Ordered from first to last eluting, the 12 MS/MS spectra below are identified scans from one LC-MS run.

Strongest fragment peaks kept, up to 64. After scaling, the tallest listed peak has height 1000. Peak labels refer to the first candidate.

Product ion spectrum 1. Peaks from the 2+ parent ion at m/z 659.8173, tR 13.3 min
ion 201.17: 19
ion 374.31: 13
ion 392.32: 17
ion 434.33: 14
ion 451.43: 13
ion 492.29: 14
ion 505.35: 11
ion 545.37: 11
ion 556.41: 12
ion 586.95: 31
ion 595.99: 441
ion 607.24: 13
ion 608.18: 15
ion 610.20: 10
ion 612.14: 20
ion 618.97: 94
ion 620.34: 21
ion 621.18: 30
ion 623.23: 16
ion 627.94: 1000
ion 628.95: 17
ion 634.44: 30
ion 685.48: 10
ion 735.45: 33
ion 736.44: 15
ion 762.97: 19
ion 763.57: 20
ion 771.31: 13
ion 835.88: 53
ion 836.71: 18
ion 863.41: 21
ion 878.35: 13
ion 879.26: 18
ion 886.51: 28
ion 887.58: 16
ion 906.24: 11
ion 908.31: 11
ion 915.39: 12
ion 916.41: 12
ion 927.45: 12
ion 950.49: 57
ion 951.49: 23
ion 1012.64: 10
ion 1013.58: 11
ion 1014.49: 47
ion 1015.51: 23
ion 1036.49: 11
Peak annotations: b3+ +(itraq8)-SLE = 634.44, b4+ +E = 763.57, a4+ = 735.45
Matches: {"(itraq8)-SLEEM(ox)SM(ox)R": 0.90}

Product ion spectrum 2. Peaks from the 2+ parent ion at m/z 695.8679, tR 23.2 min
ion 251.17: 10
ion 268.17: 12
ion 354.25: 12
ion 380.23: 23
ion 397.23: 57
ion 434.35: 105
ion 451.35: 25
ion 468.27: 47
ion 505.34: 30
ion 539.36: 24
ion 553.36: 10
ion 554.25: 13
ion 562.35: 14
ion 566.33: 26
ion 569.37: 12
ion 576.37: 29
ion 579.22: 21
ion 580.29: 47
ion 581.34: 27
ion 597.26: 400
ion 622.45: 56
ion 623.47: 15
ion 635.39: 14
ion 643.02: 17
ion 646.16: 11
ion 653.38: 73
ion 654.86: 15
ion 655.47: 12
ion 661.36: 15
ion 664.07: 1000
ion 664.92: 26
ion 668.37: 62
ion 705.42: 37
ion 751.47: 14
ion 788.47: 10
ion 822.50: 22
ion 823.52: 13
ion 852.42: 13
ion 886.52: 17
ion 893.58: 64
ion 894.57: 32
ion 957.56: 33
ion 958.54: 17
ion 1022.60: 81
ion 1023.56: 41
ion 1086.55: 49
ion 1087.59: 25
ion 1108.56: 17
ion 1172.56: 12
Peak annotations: y5+ = 539.36, y9+ = 957.56, b1+ +(itraq8)-E = 434.35, b2+ +A = 505.34, b3+ +A = 576.37, b4+ +E = 705.42, b5+ +M(ox) = 852.42, y6-H2O+ = 668.37, y9+ iso1 = 958.54
Matches: {"(itraq8)-EAAEM(ox)PLGPR": 0.90}

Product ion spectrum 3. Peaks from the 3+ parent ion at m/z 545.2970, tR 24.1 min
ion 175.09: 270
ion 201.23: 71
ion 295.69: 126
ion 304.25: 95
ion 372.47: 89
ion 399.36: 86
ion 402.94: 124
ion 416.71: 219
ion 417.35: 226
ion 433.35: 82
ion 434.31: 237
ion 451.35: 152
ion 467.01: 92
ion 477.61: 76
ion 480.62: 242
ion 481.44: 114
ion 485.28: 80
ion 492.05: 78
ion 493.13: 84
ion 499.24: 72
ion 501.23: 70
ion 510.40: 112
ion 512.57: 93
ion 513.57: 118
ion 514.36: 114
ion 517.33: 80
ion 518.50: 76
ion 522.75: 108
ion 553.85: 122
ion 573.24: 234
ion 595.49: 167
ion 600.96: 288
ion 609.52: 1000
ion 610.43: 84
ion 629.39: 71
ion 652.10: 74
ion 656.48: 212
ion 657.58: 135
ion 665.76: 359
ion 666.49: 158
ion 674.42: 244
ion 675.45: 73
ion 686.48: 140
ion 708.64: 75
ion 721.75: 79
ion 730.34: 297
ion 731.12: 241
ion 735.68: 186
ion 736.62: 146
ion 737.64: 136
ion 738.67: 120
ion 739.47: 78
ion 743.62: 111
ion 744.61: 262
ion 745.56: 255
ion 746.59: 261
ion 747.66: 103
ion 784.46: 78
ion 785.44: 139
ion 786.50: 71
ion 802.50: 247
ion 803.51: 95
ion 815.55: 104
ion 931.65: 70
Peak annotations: y1+ +R = 175.09, y2+ +E = 304.25, y3+ +L = 417.35, y5+ +EQ = 674.42, y6+ +Q = 802.50, y7+ +E = 931.65, y8++ +L = 522.75, b1+ +(itraq8)-E = 434.31, b2++ +R = 295.69, b7++ = 609.52, b8++ +L = 665.76, y6-H2O+ = 784.46, y6-NH3+ = 785.44, b3-NH3+ = 686.48, b4-NH3+ = 815.55, y6-NH3+ iso1 = 786.50, y6+ iso1 = 803.51
Matches: {"(itraq8)-ERLEQEQLER": 0.99}

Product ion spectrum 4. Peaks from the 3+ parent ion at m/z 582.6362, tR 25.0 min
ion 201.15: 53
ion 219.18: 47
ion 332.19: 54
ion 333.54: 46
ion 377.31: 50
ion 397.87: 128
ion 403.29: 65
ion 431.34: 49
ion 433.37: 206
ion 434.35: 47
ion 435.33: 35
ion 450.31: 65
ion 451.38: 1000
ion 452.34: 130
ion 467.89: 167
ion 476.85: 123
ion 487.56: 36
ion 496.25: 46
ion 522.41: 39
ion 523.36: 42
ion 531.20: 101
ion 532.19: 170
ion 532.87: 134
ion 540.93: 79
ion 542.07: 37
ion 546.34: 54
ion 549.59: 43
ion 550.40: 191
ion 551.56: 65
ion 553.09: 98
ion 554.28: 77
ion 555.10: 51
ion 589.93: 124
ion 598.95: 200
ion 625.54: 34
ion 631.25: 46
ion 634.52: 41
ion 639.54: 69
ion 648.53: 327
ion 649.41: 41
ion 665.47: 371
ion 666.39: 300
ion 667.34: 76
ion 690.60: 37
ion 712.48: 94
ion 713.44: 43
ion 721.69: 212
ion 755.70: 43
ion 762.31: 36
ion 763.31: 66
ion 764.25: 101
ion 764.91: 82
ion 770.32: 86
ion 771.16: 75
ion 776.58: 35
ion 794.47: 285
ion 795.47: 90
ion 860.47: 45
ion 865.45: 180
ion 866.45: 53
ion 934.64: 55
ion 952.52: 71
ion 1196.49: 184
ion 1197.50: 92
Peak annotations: y1+ +K(itraq8) = 451.38, y2+ +V = 550.40, y3+ +D = 665.47, y4+ +E = 794.47, y7++ +QAS = 540.93, b4+ = 496.25, b8+ = 865.45, b11+ +SED = 1196.49, b11++ = 598.95, b12++ +V = 648.53, b11-H2O++ = 589.93, b7++ or y4++ = 397.87, b8++ or y1-H2O+ = 433.37, b9-H2O++ or y6-H2O++ = 467.89, y6++ or b9++ = 476.85, y1+ iso1 = 452.34, y2+ iso1 = 551.56, y4+ iso1 = 795.47, b8+ iso1 = 866.45, b11+ iso1 = 1197.50
Matches: {"(ac)-SHQTGIQASEDVK(itraq8)": 0.99}

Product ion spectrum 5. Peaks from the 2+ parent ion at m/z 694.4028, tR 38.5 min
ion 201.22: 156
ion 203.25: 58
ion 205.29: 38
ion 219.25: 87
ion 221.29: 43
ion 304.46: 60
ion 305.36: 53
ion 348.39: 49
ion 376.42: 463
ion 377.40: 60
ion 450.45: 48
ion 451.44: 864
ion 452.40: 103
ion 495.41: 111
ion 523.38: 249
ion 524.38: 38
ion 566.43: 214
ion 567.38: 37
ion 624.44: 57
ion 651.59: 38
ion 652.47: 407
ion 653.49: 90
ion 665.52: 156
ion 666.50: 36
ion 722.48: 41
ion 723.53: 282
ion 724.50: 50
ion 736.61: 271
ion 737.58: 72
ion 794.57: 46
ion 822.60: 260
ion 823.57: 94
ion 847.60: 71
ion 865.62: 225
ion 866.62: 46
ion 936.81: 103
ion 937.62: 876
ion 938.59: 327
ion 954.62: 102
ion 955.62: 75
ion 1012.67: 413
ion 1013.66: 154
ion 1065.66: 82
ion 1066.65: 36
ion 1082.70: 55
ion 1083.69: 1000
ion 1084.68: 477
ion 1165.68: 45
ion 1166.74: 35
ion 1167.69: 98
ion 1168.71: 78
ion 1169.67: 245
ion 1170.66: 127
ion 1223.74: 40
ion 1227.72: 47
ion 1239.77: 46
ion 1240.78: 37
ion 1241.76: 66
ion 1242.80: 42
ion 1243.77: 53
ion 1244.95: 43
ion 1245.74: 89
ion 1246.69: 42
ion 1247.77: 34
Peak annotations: y1+ +K(itraq8) = 451.44, y2+ +D = 566.43, y3+ +V = 665.52, y4+ +A = 736.61, y5+ +E = 865.62, y6+ +F = 1012.67, b1+ +(itraq8)-A = 376.42, b2+ +F = 523.38, b3+ +E = 652.47, b4+ +A = 723.53, b5+ +V = 822.60, b6+ +D = 937.62, y5-H2O+ = 847.60, a1+ = 348.39, a2+ = 495.41, a3+ = 624.44, a5+ = 794.57, b1+ iso1 = 377.40, y1+ iso1 = 452.40, b2+ iso1 = 524.38, y2+ iso1 = 567.38, b3+ iso1 = 653.49, y3+ iso1 = 666.50, b4+ iso1 = 724.50, y4+ iso1 = 737.58, b5+ iso1 = 823.57, y5+ iso1 = 866.62, b6+ iso1 = 938.59, y6+ iso1 = 1013.66
Matches: {"(itraq8)-AFEAVDK(itraq8)": 0.99}

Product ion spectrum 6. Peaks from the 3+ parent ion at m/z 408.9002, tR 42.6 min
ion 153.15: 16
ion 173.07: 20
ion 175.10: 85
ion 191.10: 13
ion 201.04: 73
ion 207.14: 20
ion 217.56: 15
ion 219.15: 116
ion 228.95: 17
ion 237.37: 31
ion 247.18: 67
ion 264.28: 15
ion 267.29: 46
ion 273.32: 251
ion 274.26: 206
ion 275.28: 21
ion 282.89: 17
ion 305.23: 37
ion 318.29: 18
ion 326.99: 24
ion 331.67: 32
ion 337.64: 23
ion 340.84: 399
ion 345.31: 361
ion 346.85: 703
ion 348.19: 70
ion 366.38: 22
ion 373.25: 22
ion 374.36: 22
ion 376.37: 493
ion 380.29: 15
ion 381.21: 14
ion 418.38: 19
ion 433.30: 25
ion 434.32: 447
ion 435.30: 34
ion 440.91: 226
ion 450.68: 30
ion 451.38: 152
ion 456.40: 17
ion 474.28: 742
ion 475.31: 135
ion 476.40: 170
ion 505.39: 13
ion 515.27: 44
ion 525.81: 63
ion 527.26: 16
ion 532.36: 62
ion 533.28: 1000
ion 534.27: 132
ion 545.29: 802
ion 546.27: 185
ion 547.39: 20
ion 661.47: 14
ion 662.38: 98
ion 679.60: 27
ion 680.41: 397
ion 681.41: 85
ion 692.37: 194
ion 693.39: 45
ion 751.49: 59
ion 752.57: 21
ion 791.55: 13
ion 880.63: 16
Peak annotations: y1+ +R = 175.10, y3+ +AV = 345.31, y4+ +E = 474.28, y5+ +A = 545.29, y5++ = 273.32, y6+ +F = 692.37, y6++ = 346.85, b1+ +(itraq8)-E = 434.32, b2+ +V = 533.28, b3+ +F = 680.41, b3++ = 340.84, b4+ +A = 751.49, b4++ = 376.37, b5++ +E = 440.91, b6++ +A = 476.40, b7++ +V = 525.81, b2-H2O+ = 515.27, b3-H2O+ = 662.38, b1+ iso1 = 435.30, y4+ iso1 = 475.31, b2+ iso1 = 534.27, y5+ iso1 = 546.27, b3+ iso1 = 681.41, y6+ iso1 = 693.39, b4+ iso1 = 752.57
Matches: {"(itraq8)-EVFAEAVR": 0.99}

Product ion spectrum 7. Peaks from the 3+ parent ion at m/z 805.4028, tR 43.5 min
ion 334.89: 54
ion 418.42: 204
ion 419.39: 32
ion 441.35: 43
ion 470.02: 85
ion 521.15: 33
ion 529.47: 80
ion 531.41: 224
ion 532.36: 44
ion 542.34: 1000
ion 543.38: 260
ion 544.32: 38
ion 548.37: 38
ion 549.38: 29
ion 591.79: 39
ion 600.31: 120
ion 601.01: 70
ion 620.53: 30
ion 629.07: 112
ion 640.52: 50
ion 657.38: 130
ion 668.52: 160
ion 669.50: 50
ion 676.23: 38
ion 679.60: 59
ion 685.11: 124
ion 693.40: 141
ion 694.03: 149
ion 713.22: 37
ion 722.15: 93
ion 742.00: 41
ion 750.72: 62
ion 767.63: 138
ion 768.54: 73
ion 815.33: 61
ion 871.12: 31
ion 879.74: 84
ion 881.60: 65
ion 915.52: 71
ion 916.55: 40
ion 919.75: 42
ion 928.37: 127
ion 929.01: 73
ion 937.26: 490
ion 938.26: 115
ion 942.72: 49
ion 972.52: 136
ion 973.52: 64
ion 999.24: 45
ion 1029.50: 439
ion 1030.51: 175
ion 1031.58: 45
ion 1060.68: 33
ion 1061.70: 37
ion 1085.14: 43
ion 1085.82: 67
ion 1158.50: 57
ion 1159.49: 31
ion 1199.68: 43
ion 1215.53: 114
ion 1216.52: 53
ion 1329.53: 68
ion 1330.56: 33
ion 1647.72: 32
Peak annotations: y5+ = 542.34, y6+ +D = 657.38, y8+ +EE = 915.52, y9+ +G = 972.52, y10+ +G = 1029.50, y11+ +E = 1158.50, y12+ +G = 1215.53, y13+ +N = 1329.53, y16+ +NGF = 1647.72, y18++ +HV = 942.72, y19++ +L = 999.24, b1+ +(itraq8)-I = 418.42, b2+ +L = 531.41, b3+ +H = 668.52, b3++ = 334.89, b5+ +VN = 881.60, b5++ = 441.35, b6++ +G = 470.02, b7+ +F = 1085.82, b8+ +N = 1199.68, b9++ +G = 629.07, b10++ +E = 693.40, b11++ +G = 722.15, b14++ +GEE = 879.74, b15++ +D = 937.26, b18++ +PQA = 1085.14, a3+ = 640.52, b4+ or y15++ = 767.63, b15-H2O++ or b15-NH3++ = 928.37, b1+ iso1 = 419.39, b2+ iso1 = 532.36, b3+ iso1 = 669.50, y8+ iso1 = 916.55, y9+ iso1 = 973.52, y10+ iso1 = 1030.51, y11+ iso1 = 1159.49, y12+ iso1 = 1216.52, y13+ iso1 = 1330.56
Matches: {"(itraq8)-ILHVNGFNGEGGEEDPQAAR": 0.99}

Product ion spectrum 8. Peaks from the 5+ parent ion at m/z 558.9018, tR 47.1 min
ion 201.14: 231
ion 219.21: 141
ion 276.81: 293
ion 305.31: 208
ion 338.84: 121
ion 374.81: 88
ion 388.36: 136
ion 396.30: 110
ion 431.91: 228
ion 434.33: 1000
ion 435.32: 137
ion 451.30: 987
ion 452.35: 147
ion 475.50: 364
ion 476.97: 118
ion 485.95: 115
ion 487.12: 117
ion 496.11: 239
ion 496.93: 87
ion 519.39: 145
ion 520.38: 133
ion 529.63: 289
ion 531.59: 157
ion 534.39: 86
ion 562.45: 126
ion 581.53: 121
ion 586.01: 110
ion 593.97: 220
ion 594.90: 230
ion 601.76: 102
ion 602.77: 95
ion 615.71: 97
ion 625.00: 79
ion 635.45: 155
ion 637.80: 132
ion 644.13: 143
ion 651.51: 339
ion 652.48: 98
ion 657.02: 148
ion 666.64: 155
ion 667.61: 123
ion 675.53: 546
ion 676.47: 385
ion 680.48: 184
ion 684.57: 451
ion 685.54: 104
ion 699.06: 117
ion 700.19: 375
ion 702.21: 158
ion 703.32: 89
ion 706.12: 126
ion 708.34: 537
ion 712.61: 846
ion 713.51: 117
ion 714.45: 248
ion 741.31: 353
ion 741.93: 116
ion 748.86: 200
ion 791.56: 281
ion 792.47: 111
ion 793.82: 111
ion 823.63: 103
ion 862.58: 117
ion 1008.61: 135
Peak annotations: y1+ +K(itraq8) = 451.30, y2++ +T = 276.81, y3+ +V = 651.51, y5+ +AT = 823.63, y6++ +M(ox) = 485.95, y9++ +YSF = 684.57, b1+ +(itraq8)-E = 434.33, b4+ +IED = 791.56, b5+ +A = 862.58, b7++ +EK(itraq8) = 712.61, y2-H2O+ = 534.39, y9-H2O++ = 675.53, a2+ = 519.39, b1+ iso1 = 435.32, y1+ iso1 = 452.35, y3+ iso1 = 652.48, b4+ iso1 = 792.47
Matches: {"(itraq8)-EIEDAEK(itraq8)YSFM(ox)ATVTK(itraq8)": 0.90}

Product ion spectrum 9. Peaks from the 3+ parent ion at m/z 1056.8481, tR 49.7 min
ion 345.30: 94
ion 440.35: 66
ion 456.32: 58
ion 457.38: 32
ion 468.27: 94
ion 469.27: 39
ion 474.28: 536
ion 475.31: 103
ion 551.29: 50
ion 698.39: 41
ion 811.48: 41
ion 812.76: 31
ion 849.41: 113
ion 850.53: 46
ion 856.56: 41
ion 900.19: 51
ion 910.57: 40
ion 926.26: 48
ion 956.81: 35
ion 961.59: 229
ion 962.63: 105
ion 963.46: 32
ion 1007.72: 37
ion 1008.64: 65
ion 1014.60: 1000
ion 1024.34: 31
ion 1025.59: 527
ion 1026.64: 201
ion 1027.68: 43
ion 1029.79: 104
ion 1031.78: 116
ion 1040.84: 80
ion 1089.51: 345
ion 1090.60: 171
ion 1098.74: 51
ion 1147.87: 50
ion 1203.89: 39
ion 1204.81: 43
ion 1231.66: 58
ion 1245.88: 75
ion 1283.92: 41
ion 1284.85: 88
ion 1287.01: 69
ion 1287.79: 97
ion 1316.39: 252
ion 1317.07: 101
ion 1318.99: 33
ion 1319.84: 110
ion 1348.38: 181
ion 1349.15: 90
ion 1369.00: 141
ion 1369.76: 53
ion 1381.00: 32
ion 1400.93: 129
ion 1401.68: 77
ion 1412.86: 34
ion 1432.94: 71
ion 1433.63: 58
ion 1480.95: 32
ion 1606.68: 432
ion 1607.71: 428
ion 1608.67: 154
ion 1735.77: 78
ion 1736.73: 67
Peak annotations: y3+ +GLR = 345.30, y4+ +E = 474.28, y7+ +PYD = 849.41, y15++ = 812.76, y16++ +S = 856.56, y17++ +S = 900.19, b1+ +(itraq8)-Y = 468.27, b6+ = 1089.51, b22++ = 1348.38, b23++ +E = 1412.86, y4-H2O+ = 456.32, y20-H2O++ = 1031.78, a1+ = 440.35, b1+ iso1 = 469.27, y4+ iso1 = 475.31, y7+ iso1 = 850.53, b6+ iso1 = 1090.60
Matches: {"(itraq8)-YM(ox)M(ox)IVDPAISSSGPAGSYRPYDEGLR": 0.90}

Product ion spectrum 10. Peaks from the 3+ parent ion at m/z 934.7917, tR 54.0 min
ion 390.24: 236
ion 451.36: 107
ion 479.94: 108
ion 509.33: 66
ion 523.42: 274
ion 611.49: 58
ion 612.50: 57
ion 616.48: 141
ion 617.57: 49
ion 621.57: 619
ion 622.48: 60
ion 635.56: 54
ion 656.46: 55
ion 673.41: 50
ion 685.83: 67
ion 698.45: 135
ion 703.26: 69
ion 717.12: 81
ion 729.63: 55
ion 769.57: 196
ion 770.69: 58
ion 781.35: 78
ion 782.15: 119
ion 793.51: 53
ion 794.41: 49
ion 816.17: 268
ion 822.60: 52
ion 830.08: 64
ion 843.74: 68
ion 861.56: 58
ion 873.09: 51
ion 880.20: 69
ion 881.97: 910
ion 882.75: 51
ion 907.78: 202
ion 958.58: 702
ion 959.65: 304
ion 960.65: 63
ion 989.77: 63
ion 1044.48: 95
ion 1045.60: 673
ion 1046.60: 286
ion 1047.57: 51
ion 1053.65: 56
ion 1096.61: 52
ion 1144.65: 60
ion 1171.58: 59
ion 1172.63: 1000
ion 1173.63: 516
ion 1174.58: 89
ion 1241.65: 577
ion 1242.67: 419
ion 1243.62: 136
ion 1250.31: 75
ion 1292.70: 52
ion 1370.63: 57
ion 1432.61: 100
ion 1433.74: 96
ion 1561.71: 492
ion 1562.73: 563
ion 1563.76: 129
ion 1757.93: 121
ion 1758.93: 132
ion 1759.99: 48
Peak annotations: y1+ +K(itraq8) = 451.36, y2+ +C(cam) = 611.49, y3+ +S = 698.45, y4+ +Y = 861.56, y5+ +P = 958.58, y5++ = 479.94, y6+ +S = 1045.60, y6++ = 523.42, y7+ +V = 1144.65, y8+ +P = 1241.65, y8++ = 621.57, y9+ +E = 1370.63, y9++ = 685.83, y11++ +PY = 816.17, y12++ +Q = 880.20, b2+ +(itraq8)-GF = 509.33, b3+ +F = 656.46, b4+ +I = 769.57, b7+ +C(cam)DQ = 1172.63, b9+ +PY = 1432.61, b9++ = 717.12, b10+ +E = 1561.71, b10++ = 781.35, b11++ +P = 830.08, b12+ +V = 1757.93, b16++ = 1096.61, b6+ or b15-H2O++ = 1044.48, b4+ iso1 = 770.69, y5+ iso1 = 959.65, y6+ iso1 = 1046.60, b7+ iso1 = 1173.63, y8+ iso1 = 1242.67, b9+ iso1 = 1433.74, b10+ iso1 = 1562.73
Matches: {"(itraq8)-GFFIC(cam)DQPYEPVSPYSC(cam)K(itraq8)": 0.99}

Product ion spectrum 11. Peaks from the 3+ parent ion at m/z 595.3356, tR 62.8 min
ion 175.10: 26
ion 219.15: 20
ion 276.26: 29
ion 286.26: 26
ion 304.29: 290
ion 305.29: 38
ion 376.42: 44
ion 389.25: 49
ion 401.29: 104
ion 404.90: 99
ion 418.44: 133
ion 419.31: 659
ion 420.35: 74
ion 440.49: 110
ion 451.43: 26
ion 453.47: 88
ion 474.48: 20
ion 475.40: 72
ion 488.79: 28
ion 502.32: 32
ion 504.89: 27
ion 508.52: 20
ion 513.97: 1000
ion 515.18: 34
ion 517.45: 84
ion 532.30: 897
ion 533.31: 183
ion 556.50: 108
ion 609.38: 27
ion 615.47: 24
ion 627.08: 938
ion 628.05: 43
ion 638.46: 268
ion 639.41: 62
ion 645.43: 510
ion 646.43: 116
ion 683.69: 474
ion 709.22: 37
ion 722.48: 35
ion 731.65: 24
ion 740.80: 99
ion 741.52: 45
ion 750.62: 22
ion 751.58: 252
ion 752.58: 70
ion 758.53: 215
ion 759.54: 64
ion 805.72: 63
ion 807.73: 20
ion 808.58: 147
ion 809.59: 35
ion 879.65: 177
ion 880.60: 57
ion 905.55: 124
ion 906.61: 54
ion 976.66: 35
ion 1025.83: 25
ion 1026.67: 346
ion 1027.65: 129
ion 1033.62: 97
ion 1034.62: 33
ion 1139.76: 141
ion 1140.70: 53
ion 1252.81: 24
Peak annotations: y1+ +R = 175.10, y2+ +E = 304.29, y3+ +D = 419.31, y4+ +L = 532.30, y5+ +L = 645.43, y6+ +L = 758.53, y7+ +M(ox) = 905.55, y7++ = 453.47, y8+ +A = 976.66, y8++ = 488.79, y9+ +G = 1033.62, y9++ = 517.45, b1+ +(itraq8)-I = 418.44, b2+ +G = 475.40, b3+ +Y = 638.46, b4+ +L = 751.58, b5+ +G = 808.58, b5++ = 404.90, b6+ +A = 879.65, b6++ = 440.49, b7+ +M(ox) = 1026.67, b7++ = 513.97, b8+ +L = 1139.76, b9+ +L = 1252.81, b9++ = 627.08, b10++ +L = 683.69, b11++ +D = 740.80, b12++ +E = 805.72, y2-H2O+ = 286.26, y3-H2O+ = 401.29, b7-H2O++ = 504.89, y3+ iso1 = 420.35, y4+ iso1 = 533.31, b3+ iso1 = 639.41, y5+ iso1 = 646.43, b4+ iso1 = 752.58, y6+ iso1 = 759.54, b5+ iso1 = 809.59, b6+ iso1 = 880.60, y7+ iso1 = 906.61, b7+ iso1 = 1027.65, y9+ iso1 = 1034.62, b8+ iso1 = 1140.70
Matches: {"(itraq8)-IGYLGAM(ox)LLLDER": 0.99}

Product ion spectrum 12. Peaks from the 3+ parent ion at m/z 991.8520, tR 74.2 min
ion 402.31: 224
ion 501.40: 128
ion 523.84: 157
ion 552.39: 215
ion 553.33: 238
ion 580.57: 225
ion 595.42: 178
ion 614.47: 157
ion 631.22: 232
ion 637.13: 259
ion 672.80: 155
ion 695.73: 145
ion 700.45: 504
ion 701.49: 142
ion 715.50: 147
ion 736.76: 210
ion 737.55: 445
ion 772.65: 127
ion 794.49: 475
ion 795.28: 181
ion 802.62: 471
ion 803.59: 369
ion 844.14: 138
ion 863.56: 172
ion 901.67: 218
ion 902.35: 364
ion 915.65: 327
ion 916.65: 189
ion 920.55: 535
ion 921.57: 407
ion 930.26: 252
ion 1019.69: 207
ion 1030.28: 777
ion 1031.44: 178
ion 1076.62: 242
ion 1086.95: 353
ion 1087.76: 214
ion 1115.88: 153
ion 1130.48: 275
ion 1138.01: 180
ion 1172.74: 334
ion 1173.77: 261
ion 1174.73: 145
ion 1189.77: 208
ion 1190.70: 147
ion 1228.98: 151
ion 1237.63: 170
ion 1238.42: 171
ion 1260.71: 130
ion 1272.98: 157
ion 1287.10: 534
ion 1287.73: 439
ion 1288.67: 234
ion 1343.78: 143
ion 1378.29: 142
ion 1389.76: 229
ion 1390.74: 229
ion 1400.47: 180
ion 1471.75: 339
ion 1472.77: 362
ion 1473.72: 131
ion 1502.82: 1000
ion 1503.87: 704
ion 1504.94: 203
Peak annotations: y4+ = 553.33, y5+ +F = 700.45, y6+ +Y = 863.56, y7+ +G = 920.55, y12+ = 1471.75, y12++ = 736.76, b7+ = 1076.62, b8+ +L = 1189.77, b9+ +A = 1260.71, b10+ +E = 1389.76, b11+ +I = 1502.82, b22++ = 1400.47, y5+ iso1 = 701.49, b8+ iso1 = 1190.70, b10+ iso1 = 1390.74, y12+ iso1 = 1472.77, b11+ iso1 = 1503.87
Matches: {"(itraq8)-EALAQC(cam)VLAEIPQQVVGYFNTYR": 0.90}

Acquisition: The biological material was derived from Rattus rattus. Sample details: material: INS-1E insulinoma cells; strain: INS-1E. Digested with trypsin. These are CID spectra acquired on LTQ Orbitrap Velos. Expect fragment mass errors of up to 0.5 m/z.